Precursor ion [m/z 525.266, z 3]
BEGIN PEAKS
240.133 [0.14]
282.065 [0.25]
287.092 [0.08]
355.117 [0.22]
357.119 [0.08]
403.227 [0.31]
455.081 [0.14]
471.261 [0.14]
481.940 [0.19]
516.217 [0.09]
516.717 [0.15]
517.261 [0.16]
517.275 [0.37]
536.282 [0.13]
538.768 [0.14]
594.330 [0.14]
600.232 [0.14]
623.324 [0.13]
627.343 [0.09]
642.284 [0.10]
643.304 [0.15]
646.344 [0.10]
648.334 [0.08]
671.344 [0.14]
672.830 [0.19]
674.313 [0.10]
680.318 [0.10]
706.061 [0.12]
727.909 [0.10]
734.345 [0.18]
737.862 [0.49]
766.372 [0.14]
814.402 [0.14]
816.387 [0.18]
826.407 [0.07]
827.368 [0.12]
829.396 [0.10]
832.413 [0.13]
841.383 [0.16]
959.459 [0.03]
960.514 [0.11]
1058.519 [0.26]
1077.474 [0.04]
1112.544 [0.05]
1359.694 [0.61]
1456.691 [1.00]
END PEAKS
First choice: VDNGLDKVSENQQK
Probability: 99%
Mods: none | Bond coverage: 7 of 13 | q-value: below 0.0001 | Taxon: Flavobacterium johnsoniae | Measured neutral mass: 1572.776 Da | Stretches of unproven order: G4-D6, V8-E10, Q12-K14
Ions assigned:
403.227: y3
517.275: y4
623.324: y11 2+
671.344: y12-H2O 2+
737.862: y13 2+
814.402: y7-H2O
832.413: y7
960.514: y8
1058.519: y9-NH3
1359.694: y12
1456.691: y13-H2O

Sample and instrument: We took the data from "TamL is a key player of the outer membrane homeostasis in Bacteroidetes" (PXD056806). In terms of species, the sample is from Flavobacterium johnsoniae. Sample conditions: medium: CYE medium. Digestion protease: trypsin. Instrument: timsTOF Pro.